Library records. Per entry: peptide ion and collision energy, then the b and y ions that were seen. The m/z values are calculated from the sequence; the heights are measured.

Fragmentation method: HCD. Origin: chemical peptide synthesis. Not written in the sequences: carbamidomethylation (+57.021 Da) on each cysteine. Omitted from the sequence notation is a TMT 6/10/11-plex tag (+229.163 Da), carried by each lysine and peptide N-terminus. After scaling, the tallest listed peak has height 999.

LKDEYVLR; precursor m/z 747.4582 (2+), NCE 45
[175.119,999] y1 / [679.377,519] y5 / [472.794,470] b4 2+ / [550.335,300] y4 / [815.539,280] b3 / [343.254,240] b1 / [554.326,180] b5 2+ / [944.582,150] b4 /
[288.203,130] y2 / [1107.645,100] b5 / [387.271,70] y3 / [794.404,70] y6 / [700.512,60] b2 / [603.860,40] b6 2+ / [1151.662,30] y7 / [1206.714,20] b6

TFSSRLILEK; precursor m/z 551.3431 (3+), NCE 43
[376.276,999] y1 / [618.402,779] y3 / [505.318,739] y2 / [404.729,470] b5 2+ / [461.271,290] b6 2+ / [565.318,290] b3 / [478.286,250] b2 / [331.218,240] b1 /
[517.813,230] b7 2+ / [731.486,230] y4 / [253.163,220] y2 2+ / [544.355,220] y7 2+ / [661.406,150] y9 2+ / [574.355,140] b8 2+ / [638.877,140] b9 2+ / [652.350,140] b4 /
[844.570,130] y5 / [587.871,100] y8 2+ / [921.536,60] b6

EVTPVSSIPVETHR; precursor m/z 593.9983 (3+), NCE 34
[738.389,999] y6 / [559.329,440] b3 / [369.698,280] y6 2+ / [929.514,160] b7 / [542.268,120] y4 / [641.337,90] y5 / [755.450,80] b5 / [175.119,70] y1 /
[413.226,70] y3 / [458.281,60] b2 / [1025.537,60] y9 / [842.482,50] b6 / [359.213,30] b1 / [938.505,30] y8 / [1042.598,30] b8 / [312.178,20] y2 /
[851.473,20] y7

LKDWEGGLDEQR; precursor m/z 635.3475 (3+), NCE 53
[175.119,999] y1 / [303.178,809] y2 / [408.273,599] b3 2+ / [432.220,400] y3 / [343.254,350] b1 / [350.760,70] b2 2+ / [501.313,70] b4 2+ / [774.374,60] y7 /
[547.247,40] y4 / [565.834,40] b5 2+ / [594.345,40] b6 2+ / [622.856,40] b7 2+ / [1089.496,30] y9 / [903.417,20] y8

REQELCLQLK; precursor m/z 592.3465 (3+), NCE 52
[376.276,999] y1 / [386.711,709] b4 2+ / [489.360,480] y2 / [515.314,470] b2 / [772.415,330] b4 / [322.190,260] b3 2+ / [258.161,240] b2 2+ / [386.271,200] b1 /
[193.639,180] b1 2+ / [443.253,170] b5 2+ / [523.269,140] b6 2+ / [643.372,130] b3 / [617.418,100] y3 / [885.499,80] b5 / [730.502,40] y4 / [1045.530,40] b6

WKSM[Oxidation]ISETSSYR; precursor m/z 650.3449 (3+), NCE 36
[175.119,999] y1 / [829.369,659] y7 / [613.294,579] y5 / [430.773,380] b3 2+ / [942.453,360] y8 / [387.257,340] b2 2+ / [416.250,280] b1 / [504.291,280] b4 2+ /
[742.337,240] y6 / [668.870,220] b7 2+ / [806.426,200] b10 2+ / [512.246,180] y4 / [560.833,180] b5 2+ / [719.394,160] b8 2+ / [338.182,140] y2 / [762.910,140] b9 2+ /
[425.214,120] y3 / [604.349,120] b6 2+ / [887.958,100] b11 2+ / [767.393,80] y11 2+ / [1176.520,60] y10 / [773.507,40] b2

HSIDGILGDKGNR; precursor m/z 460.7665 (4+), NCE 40
[454.261,999] b2 / [367.229,949] b1 / [352.224,819] y4 2+ / [494.790,749] y7 2+ / [438.248,689] y6 2+ / [739.394,470] b5 / [175.119,370] y1 / [579.843,350] y9 2+ /
[682.372,280] b4 / [184.118,270] b1 2+ / [227.634,230] b2 2+ / [637.357,220] y10 2+ / [341.690,170] b4 2+ / [370.200,150] b5 2+ / [409.738,110] y5 2+ / [833.470,110] b12 2+ /
[567.345,80] b3 / [875.490,70] y6 / [346.183,60] y3 / [551.333,60] y8 2+ / [852.478,50] b6 / [988.574,40] y7 / [284.176,30] b3 2+ / [703.441,30] y4 /
[289.162,20] y2 / [818.468,20] y5 / [693.899,10] y11 2+

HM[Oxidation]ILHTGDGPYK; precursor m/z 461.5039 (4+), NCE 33
[376.276,999] y1 / [604.308,849] b9 2+ / [539.339,639] y2 / [575.797,170] b8 2+ / [439.249,120] b5 2+ / [403.208,110] b9 3+ / [318.700,100] y3 2+ / [740.433,80] b4 /
[367.229,70] b1 / [489.773,60] b6 2+ / [627.349,50] b3 / [314.178,40] b3 2+ / [384.201,40] b8 3+ / [257.636,30] b2 2+ / [514.265,30] b2 / [518.284,30] b7 2+ /
[636.392,30] y3 / [184.118,20] b1 2+ / [370.720,20] b4 2+ / [435.559,20] b10 3+ / [693.413,20] y4 / [877.492,10] b5

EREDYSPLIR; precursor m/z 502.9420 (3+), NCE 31
[380.195,999] b4 2+ / [610.311,500] b8 2+ / [748.435,390] y6 / [175.119,270] y1 / [498.340,230] y4 / [505.243,210] b6 2+ / [666.854,150] b9 2+ / [585.372,120] y5 /
[249.674,80] y4 2+ / [553.769,70] b7 2+ / [258.161,50] b2 2+ / [461.727,50] b5 2+ / [322.682,40] b3 2+ / [1219.616,40] b8 / [401.287,30] y3 / [574.807,30] y9 2+ /
[992.505,30] y8 / [288.203,20] y2 / [359.213,20] b1 / [863.462,20] y7